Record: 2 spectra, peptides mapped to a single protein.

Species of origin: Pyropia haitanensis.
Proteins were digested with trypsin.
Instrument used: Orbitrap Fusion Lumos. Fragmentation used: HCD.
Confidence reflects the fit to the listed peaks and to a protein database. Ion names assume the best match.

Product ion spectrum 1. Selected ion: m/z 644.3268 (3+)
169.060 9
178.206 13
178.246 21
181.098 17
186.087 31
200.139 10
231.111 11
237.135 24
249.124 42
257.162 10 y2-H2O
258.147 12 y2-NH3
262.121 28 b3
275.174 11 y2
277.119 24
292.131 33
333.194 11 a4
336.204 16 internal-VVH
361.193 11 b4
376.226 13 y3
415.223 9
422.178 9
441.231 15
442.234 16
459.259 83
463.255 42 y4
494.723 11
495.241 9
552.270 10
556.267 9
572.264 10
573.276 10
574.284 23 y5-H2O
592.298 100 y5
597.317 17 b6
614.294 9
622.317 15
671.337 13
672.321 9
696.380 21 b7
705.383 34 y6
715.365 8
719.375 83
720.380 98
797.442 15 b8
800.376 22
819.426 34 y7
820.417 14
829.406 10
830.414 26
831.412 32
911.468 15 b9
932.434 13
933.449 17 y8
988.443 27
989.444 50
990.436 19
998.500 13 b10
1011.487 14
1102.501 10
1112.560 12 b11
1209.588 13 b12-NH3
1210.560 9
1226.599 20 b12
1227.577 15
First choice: GGFVVHVTNSNNIESTQK
Est. probability: 99%
Alternatives: -

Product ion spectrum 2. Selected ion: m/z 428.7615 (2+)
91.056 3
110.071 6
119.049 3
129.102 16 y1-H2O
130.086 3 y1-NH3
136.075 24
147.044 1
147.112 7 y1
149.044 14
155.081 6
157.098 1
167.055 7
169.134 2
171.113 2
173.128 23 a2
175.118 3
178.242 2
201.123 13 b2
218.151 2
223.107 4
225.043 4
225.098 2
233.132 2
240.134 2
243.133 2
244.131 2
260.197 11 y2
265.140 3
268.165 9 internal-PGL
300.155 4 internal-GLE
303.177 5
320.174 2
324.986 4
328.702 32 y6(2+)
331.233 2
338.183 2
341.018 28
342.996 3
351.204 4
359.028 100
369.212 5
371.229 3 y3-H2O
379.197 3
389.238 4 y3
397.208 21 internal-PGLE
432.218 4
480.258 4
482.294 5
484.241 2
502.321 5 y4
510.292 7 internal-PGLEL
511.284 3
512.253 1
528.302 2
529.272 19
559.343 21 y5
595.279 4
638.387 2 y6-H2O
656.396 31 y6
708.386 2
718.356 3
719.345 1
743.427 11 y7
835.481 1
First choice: ISPGLELK
Est. probability: 99%
Alternatives: -

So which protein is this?
Cytochrome f (petA, M9PQX6).

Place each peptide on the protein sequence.
GGFVVHVTNSNNIESTQK (224-241), ISPGLELK (242-249).

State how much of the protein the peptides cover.
Together they cover 26 out of 320 residues (8%).